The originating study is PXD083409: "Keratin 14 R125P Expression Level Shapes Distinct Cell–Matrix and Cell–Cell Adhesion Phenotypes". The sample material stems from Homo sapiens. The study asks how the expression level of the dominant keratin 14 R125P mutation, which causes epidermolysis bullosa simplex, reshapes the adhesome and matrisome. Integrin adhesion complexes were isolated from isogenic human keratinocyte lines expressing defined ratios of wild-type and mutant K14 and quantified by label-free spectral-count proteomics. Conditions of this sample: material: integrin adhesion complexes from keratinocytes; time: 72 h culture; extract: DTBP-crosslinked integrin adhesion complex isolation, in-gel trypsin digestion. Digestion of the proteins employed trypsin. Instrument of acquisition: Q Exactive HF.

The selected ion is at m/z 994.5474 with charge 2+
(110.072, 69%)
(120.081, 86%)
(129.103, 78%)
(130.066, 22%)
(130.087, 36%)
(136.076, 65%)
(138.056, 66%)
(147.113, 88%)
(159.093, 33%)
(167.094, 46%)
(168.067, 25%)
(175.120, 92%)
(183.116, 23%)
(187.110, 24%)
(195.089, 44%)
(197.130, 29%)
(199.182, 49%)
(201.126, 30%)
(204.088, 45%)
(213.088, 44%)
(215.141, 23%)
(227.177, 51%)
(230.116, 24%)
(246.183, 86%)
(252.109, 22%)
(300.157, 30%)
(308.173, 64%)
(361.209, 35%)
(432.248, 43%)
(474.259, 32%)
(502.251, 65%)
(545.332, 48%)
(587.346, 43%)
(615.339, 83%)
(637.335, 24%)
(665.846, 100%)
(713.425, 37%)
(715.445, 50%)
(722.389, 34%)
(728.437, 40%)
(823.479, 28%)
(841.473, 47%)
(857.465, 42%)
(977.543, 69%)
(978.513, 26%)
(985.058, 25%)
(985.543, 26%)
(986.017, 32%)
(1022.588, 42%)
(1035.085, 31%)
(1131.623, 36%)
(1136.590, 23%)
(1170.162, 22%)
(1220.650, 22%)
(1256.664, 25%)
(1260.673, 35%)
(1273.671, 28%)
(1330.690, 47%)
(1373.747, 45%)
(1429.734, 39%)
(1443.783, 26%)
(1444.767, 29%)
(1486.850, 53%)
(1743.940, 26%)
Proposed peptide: GHLH[Carbamidomethyl]LLETSIDGILADVK, very likely / GH[Carbamidomethyl]LHLLETSIDGILADVK, long shot
Too few site-determining ions to place the modification firmly.
Modified residues: carbamidomethylation on H4
Molecular formula: C88H146N24O28
Error: +3.2 ppm
Explained intensity: 57%
Source protein: Laminin subunit gamma-2 (LAMC2, Q13753)
Protein's organism: Homo sapiens
Order taken from the database: G1-H2, T8-D11
Ions assigned for the first candidate: Imm-H (110.072), y1-H2O (129.103), y1-NH3 (130.087), y1 (147.113), a2 (167.094), b2 (195.089), internal LL-CO (199.182), internal SI (201.126), internal LL (227.177), y2 (246.183), internal LAD (300.157), b3 (308.173), y3 (361.209), y4 (432.248), a4 (474.259), b4 (502.251), y5 (545.332), a5 (587.346), b5 (615.339), b11++ (637.335), b12++ (665.846), y7 (715.445), b13++ (722.389), b7 (857.465), precursor-H2O++ (985.543), y11 (1131.623), y12 (1260.673), b11 (1273.671), b12 (1330.690), y13 (1373.747), b13 (1443.783), y14 (1486.850)